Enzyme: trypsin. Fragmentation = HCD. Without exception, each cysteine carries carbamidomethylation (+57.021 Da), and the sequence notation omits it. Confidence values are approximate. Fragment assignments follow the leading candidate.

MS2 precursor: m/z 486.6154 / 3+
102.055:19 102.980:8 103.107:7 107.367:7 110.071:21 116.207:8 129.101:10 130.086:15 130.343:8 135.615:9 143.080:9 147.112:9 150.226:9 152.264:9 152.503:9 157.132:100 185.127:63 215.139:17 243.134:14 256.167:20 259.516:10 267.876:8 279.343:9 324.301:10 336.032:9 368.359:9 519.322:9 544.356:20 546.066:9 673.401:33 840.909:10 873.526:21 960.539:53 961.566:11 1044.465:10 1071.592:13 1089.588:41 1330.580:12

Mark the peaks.
147.112: y1 +K; 544.356: y4 +QRL; 673.401: y5 +E; 873.526: y7 +SI; 960.539: y8 +S; 1089.588: y9 +E; 185.127: b2 +LA; 256.167: b3 +A; 129.101: y1-H2O; 130.086: y1-NH3; 1071.592: y9-H2O; 157.132: a2; 143.080: int. AA; 215.139: int. LE-CO; 243.134: int. LE; 102.055: immonium E

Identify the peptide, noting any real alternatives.
1) LAALESSIEQRLK, probability 99%

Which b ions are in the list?
b2 and b3.

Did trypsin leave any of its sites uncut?
The number of missed sites is 1: after R11.

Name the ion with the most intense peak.
The signal at m/z 157.132 is annotated a2: the first 2 residues (LA), charge 1+, minus CO.